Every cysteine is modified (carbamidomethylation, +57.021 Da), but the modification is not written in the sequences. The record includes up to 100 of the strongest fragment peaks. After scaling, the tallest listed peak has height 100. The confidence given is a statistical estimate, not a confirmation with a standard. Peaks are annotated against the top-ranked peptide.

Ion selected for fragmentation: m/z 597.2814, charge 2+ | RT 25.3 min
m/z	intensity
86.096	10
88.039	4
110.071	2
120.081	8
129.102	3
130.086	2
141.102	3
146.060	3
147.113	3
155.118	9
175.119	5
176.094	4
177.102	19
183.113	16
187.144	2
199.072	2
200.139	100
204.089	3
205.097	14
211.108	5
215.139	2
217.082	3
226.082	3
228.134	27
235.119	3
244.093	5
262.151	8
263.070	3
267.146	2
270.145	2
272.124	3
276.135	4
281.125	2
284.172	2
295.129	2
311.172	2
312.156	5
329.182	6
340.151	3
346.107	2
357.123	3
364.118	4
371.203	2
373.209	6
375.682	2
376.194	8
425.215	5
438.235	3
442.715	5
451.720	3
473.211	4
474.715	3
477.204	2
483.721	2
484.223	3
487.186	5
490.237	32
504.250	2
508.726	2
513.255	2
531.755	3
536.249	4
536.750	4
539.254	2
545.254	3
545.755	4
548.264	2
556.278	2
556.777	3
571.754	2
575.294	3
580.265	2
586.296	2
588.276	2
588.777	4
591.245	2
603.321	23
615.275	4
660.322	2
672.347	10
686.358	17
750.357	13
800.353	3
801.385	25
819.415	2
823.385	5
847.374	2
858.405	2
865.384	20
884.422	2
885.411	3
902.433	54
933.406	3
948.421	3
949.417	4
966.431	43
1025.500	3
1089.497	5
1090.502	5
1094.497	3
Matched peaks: y1 +R = 175.119, y2 +S = 262.151, y3 +N = 376.194, y4 +N = 490.237, y5 +I = 603.321, y6 +M(ox) = 750.357, y6^2 = 375.682, y7 +D = 865.384, y8 +T = 966.431, y8^2 = 483.721, b2 +NL = 228.134, b3 +T = 329.182, b5 +DM(ox) = 591.245, y4-NH3 = 473.211, y5-NH3 = 586.296, y6-CH4SO = 686.358, y7-CH4SO = 801.385, y7-H2O = 847.374, y8-CH4SO = 902.433, y8-H2O = 948.421, y8-CH4SO^2 = 451.720, y8-H2O^2 = 474.715, b2-NH3 = 211.108, b3-H2O = 311.172, b3-NH3 = 312.156, a2 = 200.139, parent-H2O^2 = 588.276, int LT-CO = 187.144, int TD-H2O = 199.072, int LT = 215.139, int TD = 217.082, int DM(ox) = 263.070, int TDM(ox)-H2O = 346.107, int TDM(ox) = 364.118, int LTDM(ox) = 477.204, imm(L/I) = 86.096, imm(D) = 88.039
Candidate sequences:
  NLTDM(ox)INNSR, 99%
PTMs: oxidation on M5; Error: -2.0 ppm; Matched intensity: 65%; Bond coverage: 8 of 9; Protein: Cysteine--tRNA ligase (cysS, A0A2D3LIE1); Measured neutral mass: 1192.548 Da
Apparently also in the isolation window: ENMFPHYQK (2+, m/z 597.27): y1 = 147.113, b2 = 244.093, y3 = 438.235, y4 = 575.294, y5 = 672.347, y6 = 819.415

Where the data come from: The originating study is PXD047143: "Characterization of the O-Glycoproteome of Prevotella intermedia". The sample analysed here came from Prevotella intermedia ATCC 25611 = DSM 20706. The sample: strain: ATCC 25611. The peptides result from digestion with trypsin. How were the spectra acquired? On Orbitrap Fusion Lumos, using HCD.